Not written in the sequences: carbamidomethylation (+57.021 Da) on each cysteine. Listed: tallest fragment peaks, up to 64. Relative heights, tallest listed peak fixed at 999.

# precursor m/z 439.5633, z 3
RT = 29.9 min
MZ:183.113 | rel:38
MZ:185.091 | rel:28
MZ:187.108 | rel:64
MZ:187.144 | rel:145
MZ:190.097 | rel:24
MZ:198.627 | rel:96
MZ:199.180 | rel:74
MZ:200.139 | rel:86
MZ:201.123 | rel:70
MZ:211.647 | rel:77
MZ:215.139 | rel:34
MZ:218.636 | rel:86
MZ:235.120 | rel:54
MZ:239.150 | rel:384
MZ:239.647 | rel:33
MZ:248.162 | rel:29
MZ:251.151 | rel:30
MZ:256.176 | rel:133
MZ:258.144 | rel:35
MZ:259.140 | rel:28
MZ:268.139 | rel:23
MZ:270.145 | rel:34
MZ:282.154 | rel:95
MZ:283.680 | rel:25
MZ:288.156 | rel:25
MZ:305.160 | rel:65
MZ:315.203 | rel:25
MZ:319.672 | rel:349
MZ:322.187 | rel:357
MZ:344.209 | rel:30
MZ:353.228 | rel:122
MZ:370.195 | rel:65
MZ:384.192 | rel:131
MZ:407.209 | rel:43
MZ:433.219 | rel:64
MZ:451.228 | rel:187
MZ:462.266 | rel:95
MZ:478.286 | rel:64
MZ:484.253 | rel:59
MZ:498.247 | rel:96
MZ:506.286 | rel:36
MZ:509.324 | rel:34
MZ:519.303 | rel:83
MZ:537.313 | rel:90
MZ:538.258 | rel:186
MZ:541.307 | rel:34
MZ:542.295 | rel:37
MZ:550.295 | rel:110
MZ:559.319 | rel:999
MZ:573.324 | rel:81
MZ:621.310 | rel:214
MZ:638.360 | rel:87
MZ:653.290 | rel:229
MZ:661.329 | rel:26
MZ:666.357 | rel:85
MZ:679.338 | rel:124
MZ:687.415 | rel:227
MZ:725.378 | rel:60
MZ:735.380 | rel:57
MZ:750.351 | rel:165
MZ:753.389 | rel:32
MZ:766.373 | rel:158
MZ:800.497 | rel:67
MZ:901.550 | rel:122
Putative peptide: (pyro)-QRRVDEVEFR
Chance of being right: 99%
Mods: cyclisation to pyroglutamate on the N-terminus; Calculated mass: 1315.6633 Da; Precursor mass error: +3.6 ppm; Matched intensity: 29%; Bonds covered: 5 of 9; Protein: Uncharacterized protein (LMXM_22_0730, E9AVQ7); Residues: 316-325; Taxon: Leishmania mexicana
Annotated peaks:
MZ:183.113 | rel:38 | ion:?
MZ:185.091 | rel:28 | ion:?
MZ:187.108 | rel:64 | ion:?
MZ:187.144 | rel:145 | ion:?
MZ:190.097 | rel:24 | ion:?
MZ:198.627 | rel:96 | ion:?
MZ:199.180 | rel:74 | ion:?
MZ:200.139 | rel:86 | ion:?
MZ:201.123 | rel:70 | ion:?
MZ:211.647 | rel:77 | ion:?
MZ:215.139 | rel:34 | ion:?
MZ:218.636 | rel:86 | ion:?
MZ:235.120 | rel:54 | ion:?
MZ:239.150 | rel:384 | ion:?
MZ:239.647 | rel:33 | ion:?
MZ:248.162 | rel:29 | ion:?
MZ:251.151 | rel:30 | ion:?
MZ:256.176 | rel:133 | ion:?
MZ:258.144 | rel:35 | ion:?
MZ:259.140 | rel:28 | ion:?
MZ:268.139 | rel:23 | ion:b2
MZ:270.145 | rel:34 | ion:?
MZ:282.154 | rel:95 | ion:?
MZ:283.680 | rel:25 | ion:?
MZ:288.156 | rel:25 | ion:?
MZ:305.160 | rel:65 | ion:y2-NH3
MZ:315.203 | rel:25 | ion:?
MZ:319.672 | rel:349 | ion:b5++
MZ:322.187 | rel:357 | ion:y2
MZ:344.209 | rel:30 | ion:?
MZ:353.228 | rel:122 | ion:?
MZ:370.195 | rel:65 | ion:?
MZ:384.192 | rel:131 | ion:b6++
MZ:407.209 | rel:43 | ion:b3-NH3
MZ:433.219 | rel:64 | ion:y3-H2O
MZ:451.228 | rel:187 | ion:y3
MZ:462.266 | rel:95 | ion:?
MZ:478.286 | rel:64 | ion:?
MZ:484.253 | rel:59 | ion:?
MZ:498.247 | rel:96 | ion:b8++
MZ:506.286 | rel:36 | ion:b4-NH3
MZ:509.324 | rel:34 | ion:?
MZ:519.303 | rel:83 | ion:?
MZ:537.313 | rel:90 | ion:?
MZ:538.258 | rel:186 | ion:?
MZ:541.307 | rel:34 | ion:?
MZ:542.295 | rel:37 | ion:?
MZ:550.295 | rel:110 | ion:y4
MZ:559.319 | rel:999 | ion:?
MZ:573.324 | rel:81 | ion:?
MZ:621.310 | rel:214 | ion:b5-NH3
MZ:638.360 | rel:87 | ion:?
MZ:653.290 | rel:229 | ion:?
MZ:661.329 | rel:26 | ion:y5-H2O
MZ:666.357 | rel:85 | ion:?
MZ:679.338 | rel:124 | ion:y5
MZ:687.415 | rel:227 | ion:?
MZ:725.378 | rel:60 | ion:?
MZ:735.380 | rel:57 | ion:?
MZ:750.351 | rel:165 | ion:b6-NH3
MZ:753.389 | rel:32 | ion:?
MZ:766.373 | rel:158 | ion:?
MZ:800.497 | rel:67 | ion:?
MZ:901.550 | rel:122 | ion:?
Another precursor seems to contribute: VRPPSESVTLKPSVTR, charge 4, m/z 439.01; its peaks: b2 256.176, b3 353.228, y4 462.266, b5 537.313, y5 559.319, b6 666.357, y6 687.415, b7 753.389, y7 800.497

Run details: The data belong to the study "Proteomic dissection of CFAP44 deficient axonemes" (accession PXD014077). Origin (species): Leishmania mexicana MHOM/GT/2001/U1103. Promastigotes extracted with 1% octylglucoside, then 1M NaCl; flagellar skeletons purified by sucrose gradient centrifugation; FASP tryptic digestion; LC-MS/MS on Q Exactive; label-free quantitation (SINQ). Sample conditions: strain: MHOM/GT/2001/U1103 Cas9 T7; material: flagellar skeletons (axonemes) of promastigotes; genotype: parental (Cas9 T7); extract: detergent- and salt-insoluble flagellar skeleton fraction. Digestion: trypsin. Fragmentation: HCD; instrument: Q Exactive.